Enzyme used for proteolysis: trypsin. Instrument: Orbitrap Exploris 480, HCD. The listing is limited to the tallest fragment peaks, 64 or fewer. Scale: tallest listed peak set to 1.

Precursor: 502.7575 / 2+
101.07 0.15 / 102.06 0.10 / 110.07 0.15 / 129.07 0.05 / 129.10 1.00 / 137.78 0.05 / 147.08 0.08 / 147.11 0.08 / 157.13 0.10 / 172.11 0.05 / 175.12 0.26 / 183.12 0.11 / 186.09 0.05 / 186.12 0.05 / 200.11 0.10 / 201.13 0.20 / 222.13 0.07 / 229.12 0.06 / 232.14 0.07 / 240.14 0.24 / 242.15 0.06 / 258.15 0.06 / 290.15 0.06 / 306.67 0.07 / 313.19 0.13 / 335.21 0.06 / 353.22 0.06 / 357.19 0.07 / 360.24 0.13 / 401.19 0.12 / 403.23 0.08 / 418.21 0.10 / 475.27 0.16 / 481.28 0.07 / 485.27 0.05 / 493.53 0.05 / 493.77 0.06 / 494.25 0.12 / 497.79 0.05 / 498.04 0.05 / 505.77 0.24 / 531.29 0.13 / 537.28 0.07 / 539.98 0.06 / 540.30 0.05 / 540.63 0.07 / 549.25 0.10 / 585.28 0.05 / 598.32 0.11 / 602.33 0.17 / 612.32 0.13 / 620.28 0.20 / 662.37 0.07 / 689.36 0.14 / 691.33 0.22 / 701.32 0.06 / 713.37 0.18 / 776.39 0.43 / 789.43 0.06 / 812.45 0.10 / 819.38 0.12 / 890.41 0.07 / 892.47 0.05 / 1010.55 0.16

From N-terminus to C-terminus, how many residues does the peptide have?
It has 9 residues.

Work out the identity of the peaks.
101.07 → imm Q
102.06 → a1
175.12 → y1
201.13 → a2
229.12 → b2
290.15 → y2
313.19 → int AQI
403.23 → y3
531.29 → y4
602.33 → y5
689.36 → y6
776.39 → y7

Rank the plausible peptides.
EVSSAQIDR
Probability: 99%
Other contenders: n/a
Likely interfering peptide: EKLQALKGQPTVTHDGRK, charge 4, m/z 502.29; its peaks: y1 147.11, b2 258.15, y3 360.24, y4 475.27, y5 612.32, y6 713.37, y7 812.45, y9 1010.55